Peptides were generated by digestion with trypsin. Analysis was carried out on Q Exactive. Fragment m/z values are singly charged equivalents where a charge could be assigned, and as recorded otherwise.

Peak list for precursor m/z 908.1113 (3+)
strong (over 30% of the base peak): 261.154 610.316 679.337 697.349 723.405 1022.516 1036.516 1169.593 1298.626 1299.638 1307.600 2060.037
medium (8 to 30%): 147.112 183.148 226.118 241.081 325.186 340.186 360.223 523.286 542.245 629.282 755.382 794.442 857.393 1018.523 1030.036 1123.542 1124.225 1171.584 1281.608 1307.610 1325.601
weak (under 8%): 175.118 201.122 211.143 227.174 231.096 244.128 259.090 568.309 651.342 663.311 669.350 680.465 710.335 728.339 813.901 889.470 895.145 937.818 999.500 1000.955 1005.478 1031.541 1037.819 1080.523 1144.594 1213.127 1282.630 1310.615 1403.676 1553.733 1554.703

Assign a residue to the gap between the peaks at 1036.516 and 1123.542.
Gap of 87.026 observed, consistent with residue mass 87.032 for serine (S).

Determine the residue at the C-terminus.
That is lysine (K).

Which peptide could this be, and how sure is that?
1. EDKPQVPLESDSVEFNNAISYVNK	almost certain, 99%

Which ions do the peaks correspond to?
610.32 y5; 1169.59 y10; 697.35 b6; 723.41 y6; 1036.52 b9; 1022.52 y9; 679.34 b6-18; 1299.64 y11 isotope; 261.15 y2; 1298.63 y11; 226.12 PQ internal; 360.22 y3; 1018.52 b9-18; 794.44 y7; 325.19 PQV internal; 1307.61 b12-18; 542.25 PLESD internal; 340.19 PLE internal; 1123.54 b10; 1281.61 y11-17; 523.29 y4; 147.11 y1; 183.15 PL-28 internal; 1325.60 b12; 889.47 b8-18; 244.13 y2-17; 663.31 b12^2+; 1553.73 b14; 1005.48 y9-17; 201.12 IS internal; 669.35 a6; 211.14 PL internal

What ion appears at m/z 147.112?
The annotation at m/z 147.112 is y1, which stands for the last residue (K), charge 1+.

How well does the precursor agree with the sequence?
The calculated value is m/z 908.1117, and the resulting error is -0.5 ppm.

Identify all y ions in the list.
y1, y2, y3, y4, y5, y6, y7, y9, y10 and y11.

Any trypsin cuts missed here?
Count: 0.